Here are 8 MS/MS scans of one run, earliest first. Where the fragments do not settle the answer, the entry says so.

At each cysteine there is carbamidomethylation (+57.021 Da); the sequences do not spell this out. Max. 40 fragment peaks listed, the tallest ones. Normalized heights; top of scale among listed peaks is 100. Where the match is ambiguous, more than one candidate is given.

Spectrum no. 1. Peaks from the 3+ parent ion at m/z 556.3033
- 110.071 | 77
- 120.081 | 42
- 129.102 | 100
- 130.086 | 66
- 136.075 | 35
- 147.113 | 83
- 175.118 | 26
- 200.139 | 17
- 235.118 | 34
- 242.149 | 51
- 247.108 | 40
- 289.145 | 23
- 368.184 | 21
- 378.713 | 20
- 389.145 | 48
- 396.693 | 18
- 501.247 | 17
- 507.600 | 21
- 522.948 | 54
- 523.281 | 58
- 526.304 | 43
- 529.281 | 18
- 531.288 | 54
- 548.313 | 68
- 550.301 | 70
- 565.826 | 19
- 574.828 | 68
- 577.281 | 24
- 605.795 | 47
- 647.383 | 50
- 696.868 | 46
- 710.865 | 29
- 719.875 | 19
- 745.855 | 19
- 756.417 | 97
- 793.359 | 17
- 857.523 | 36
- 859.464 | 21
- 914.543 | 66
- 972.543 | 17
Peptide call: QYNIPHGPIVGSTRK [0.99]
Matched peaks: {"110.071": "imm H", "129.102": "y1-H2O", "130.086": "y1-NH3", "136.075": "imm Y", "147.113": "y1", "235.118": "int(PH)", "368.184": "b6-H2O++", "389.145": "b3-NH3", "396.693": "b7-H2O++", "501.247": "b4-H2O", "526.304": "y10++", "531.288": "y5-NH3", "548.313": "y5", "550.301": "precursor-H2O+++", "565.826": "y11-H2O++", "574.828": "y11++", "647.383": "y6", "793.359": "b7-NH3", "857.523": "y8", "914.543": "y9"}

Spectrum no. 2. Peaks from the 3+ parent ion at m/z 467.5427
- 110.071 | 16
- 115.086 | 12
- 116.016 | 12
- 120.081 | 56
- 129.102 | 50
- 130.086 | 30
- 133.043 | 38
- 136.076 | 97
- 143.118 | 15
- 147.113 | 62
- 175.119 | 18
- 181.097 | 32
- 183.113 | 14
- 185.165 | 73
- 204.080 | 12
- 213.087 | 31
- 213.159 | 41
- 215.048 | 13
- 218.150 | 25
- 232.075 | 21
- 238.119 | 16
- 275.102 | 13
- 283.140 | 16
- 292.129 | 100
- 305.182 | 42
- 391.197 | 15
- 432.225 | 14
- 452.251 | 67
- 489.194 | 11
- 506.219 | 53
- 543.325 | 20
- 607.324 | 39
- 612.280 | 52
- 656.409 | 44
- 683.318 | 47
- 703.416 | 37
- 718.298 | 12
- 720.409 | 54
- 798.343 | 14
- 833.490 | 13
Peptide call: YQVDPDACFSAK [0.99]
Matched peaks: {"120.081": "imm F", "129.102": "y1-H2O", "130.086": "y1-NH3", "133.043": "imm C(cam)", "136.076": "imm Y", "147.113": "y1", "204.080": "int(AC-CO)", "213.087": "int(DP)", "218.150": "y2", "232.075": "int(AC)", "275.102": "b2-NH3", "292.129": "b2", "305.182": "y3", "391.197": "b3", "452.251": "y4", "489.194": "b4-NH3", "506.219": "b4", "612.280": "y5", "683.318": "y6", "718.298": "b6", "798.343": "y7"}

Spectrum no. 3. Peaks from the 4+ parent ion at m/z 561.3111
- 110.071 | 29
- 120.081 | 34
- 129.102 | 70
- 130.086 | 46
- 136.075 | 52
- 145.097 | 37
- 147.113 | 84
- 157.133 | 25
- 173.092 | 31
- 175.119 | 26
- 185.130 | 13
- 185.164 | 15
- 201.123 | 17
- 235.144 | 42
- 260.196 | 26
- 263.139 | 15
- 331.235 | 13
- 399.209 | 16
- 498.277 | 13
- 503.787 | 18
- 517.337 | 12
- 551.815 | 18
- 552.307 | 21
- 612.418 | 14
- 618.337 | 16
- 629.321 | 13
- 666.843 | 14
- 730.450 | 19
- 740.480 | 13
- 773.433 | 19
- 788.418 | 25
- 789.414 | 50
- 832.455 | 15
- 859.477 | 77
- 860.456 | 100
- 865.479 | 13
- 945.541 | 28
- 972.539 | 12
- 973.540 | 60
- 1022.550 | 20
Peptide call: TAVIQGIHTDHDTLQLVPRK [0.90]
Matched peaks: {"110.071": "imm H", "129.102": "y1-H2O", "130.086": "y1-NH3", "145.097": "a2", "147.113": "y1", "173.092": "b2", "612.418": "y5", "740.480": "y6"}

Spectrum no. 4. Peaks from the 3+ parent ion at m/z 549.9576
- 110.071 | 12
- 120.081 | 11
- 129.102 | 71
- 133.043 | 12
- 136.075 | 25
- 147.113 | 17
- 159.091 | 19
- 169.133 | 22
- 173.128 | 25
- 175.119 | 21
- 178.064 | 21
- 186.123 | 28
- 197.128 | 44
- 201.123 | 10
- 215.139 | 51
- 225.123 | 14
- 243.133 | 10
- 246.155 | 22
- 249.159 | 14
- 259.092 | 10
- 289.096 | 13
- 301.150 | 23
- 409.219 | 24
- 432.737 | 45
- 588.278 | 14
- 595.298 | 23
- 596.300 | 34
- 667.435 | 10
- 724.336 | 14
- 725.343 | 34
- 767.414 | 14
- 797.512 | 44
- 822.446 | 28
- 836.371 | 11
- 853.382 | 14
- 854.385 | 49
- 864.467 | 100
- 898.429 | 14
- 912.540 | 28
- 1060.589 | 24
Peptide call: CQSVLPVPSTHIGPR [0.90]
Matched peaks: {"110.071": "imm H", "133.043": "a1", "175.119": "y1", "289.096": "b2", "409.219": "int(THIG)", "432.737": "y8++", "588.278": "b5", "767.414": "y7", "864.467": "y8", "1060.589": "y10"}

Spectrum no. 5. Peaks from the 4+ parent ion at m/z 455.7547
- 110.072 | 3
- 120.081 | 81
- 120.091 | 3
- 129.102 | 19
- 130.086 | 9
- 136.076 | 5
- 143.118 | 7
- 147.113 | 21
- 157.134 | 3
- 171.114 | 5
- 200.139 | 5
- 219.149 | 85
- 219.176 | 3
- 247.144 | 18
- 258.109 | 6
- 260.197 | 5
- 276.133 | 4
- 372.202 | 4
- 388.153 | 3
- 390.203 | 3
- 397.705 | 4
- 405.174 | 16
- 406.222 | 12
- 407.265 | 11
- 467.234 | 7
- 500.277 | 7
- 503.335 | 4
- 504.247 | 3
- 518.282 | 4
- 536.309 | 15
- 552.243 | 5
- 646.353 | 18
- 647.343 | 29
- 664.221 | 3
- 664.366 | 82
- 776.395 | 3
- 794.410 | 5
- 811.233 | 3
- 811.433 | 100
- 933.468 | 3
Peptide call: SYPHLRRVFQEFIK [0.90]
Matched peaks: {"110.072": "imm H", "120.081": "imm F", "129.102": "y1-H2O", "130.086": "y1-NH3", "136.076": "imm Y", "147.113": "y1", "219.149": "int(VF-CO)", "247.144": "int(VF)", "258.109": "int(QE)", "260.197": "y2", "276.133": "int(FQ)", "390.203": "int(EFI)", "397.705": "y6-NH3++", "405.174": "int(FQE)", "406.222": "y6++", "407.265": "y3", "504.247": "int(VFQE)", "536.309": "y4", "552.243": "int(FQEF)", "646.353": "y5-H2O", "647.343": "y5-NH3", "664.366": "y5", "794.410": "y6-NH3", "811.433": "y6"}

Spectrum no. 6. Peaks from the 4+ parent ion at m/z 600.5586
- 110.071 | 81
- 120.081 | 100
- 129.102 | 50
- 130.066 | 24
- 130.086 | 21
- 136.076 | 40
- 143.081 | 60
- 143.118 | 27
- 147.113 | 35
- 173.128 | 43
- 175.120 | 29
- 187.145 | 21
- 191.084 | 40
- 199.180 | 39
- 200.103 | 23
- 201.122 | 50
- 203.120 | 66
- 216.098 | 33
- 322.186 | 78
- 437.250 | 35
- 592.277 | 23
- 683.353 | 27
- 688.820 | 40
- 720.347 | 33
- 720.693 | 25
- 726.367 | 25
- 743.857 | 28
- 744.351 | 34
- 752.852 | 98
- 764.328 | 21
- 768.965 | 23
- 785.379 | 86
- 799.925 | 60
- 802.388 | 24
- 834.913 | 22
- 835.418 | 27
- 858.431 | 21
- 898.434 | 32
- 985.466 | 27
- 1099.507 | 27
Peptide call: ILEVVNQVQDEERSLQSQER [0.60]
Matched peaks: {"175.120": "y1", "199.180": "a2", "688.820": "y11++", "743.857": "y12-H2O++", "744.351": "y12-NH3++", "752.852": "y12++", "802.388": "y13++"}

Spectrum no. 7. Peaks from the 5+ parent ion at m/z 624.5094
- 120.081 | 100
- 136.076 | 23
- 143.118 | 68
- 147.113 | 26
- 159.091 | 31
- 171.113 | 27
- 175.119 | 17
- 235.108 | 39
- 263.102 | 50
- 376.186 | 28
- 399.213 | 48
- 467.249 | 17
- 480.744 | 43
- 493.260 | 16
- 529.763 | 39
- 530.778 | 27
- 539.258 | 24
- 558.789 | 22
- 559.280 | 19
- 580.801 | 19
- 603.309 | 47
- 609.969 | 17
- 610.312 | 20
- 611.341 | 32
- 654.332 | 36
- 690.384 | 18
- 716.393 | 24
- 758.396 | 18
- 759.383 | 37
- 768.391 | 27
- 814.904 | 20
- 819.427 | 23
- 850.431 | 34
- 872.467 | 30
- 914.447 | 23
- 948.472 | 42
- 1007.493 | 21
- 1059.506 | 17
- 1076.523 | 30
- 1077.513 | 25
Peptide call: ALREAHDAFRSSLSSAQADFNQLAELDR [0.90]
Matched peaks: {"120.081": "imm F", "175.119": "y1", "603.309": "y5", "609.969": "b17+++", "716.393": "y6", "814.904": "b15++", "850.431": "b16++", "914.447": "b17++", "1007.493": "b19++"}

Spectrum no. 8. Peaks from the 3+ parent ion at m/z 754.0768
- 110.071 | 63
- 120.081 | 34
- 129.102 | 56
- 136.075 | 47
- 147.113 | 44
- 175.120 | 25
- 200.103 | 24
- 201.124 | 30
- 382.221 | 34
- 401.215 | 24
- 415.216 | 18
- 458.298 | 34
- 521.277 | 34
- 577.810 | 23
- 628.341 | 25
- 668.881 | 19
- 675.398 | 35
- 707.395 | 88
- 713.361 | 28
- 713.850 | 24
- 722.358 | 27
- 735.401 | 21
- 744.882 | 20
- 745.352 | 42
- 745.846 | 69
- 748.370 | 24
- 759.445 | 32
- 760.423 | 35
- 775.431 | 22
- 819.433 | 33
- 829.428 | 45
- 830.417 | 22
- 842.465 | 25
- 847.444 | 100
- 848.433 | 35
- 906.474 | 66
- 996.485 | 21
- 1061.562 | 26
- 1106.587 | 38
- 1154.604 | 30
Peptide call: GAPRPPPSSPPLSIM(+15.99)GLMPLTK [0.70]; GAPRPPPSSPPLSIMGLM(+15.99)PLTK [0.20]
Localization is not certain.
Matched peaks under the best match: {"129.102": "y1-H2O", "147.113": "y1", "201.124": "int(LS)", "382.221": "b4", "415.216": "b9-H2O++", "458.298": "y4", "521.277": "b11++", "668.881": "b14-H2O++", "675.398": "y13-CH4SO++", "707.395": "y13++", "759.445": "y7", "760.423": "b8", "829.428": "b9-H2O", "830.417": "b9-NH3", "847.444": "b9", "906.474": "y8", "1106.587": "y10"}

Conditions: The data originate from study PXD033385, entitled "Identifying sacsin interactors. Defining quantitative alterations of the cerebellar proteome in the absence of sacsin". The study covers Homo sapiens and Mus musculus. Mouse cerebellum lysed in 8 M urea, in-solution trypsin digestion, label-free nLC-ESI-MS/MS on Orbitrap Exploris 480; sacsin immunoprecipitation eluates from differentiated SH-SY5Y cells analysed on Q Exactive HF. Protease used: trypsin. Method used for fragmentation: HCD.